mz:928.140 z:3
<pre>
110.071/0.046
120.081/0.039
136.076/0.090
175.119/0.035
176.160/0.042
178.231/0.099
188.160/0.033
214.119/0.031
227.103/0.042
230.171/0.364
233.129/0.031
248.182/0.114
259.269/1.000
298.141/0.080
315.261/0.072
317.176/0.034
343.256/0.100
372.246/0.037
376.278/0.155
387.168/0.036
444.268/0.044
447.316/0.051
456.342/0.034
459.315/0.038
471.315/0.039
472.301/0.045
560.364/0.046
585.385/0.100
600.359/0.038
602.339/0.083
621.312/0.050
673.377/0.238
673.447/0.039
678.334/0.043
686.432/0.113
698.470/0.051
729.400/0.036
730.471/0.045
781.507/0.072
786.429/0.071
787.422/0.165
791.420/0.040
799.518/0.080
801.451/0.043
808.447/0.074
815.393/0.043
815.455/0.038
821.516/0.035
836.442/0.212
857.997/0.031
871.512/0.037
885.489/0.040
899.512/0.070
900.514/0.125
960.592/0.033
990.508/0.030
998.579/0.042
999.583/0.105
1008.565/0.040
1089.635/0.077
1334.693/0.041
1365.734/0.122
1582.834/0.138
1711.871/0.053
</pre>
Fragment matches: y1 at 376.28; y2 at 447.32; b2 at 444.27; b4 at 602.34; b5 at 673.38; b6 at 836.44; b8 at 990.51; y5-64 at 730.47; y7-64 at 1008.57; y10-64 at 1365.73; a6 at 808.45; immonium Y at 136.08; tag ion at 230.17
Match: (tmt)-VDSAAYPGYSIPPYYDSM(ox)IAK(tmt)
Confidence: 90%
Other candidates: nothing close
Molecular formula: C123[13C]8H194N24[15N]2O38S
Theoretical neutral mass: 2781.3977 Da
Protein match: Biotin carboxylase 1 (accC1, P49787)
Position in protein: 369-389
Protein's organism: Bacillus subtilis
Order not fixed by the main ion series: V1-D2, S3-A4, P7-G8, Y9-I19

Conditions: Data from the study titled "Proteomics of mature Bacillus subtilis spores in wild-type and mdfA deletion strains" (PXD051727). The sample is from Bacillus subtilis PY79. Spores lysed in 8 M urea, reduced with TCEP, alkylated with chloroacetamide, digested with LysC and trypsin, C18 desalted, TMT10plex labelled, high-pH reversed-phase fractionated into 8 fractions; nano-UPLC C18 with Orbitrap Fusion Lumos HCD data-dependent acquisition. Sample conditions: strain: PY79; material: mature spores; extract: high pH reversed-phase peptide fraction; fraction: 4. Proteolysis: trypsin.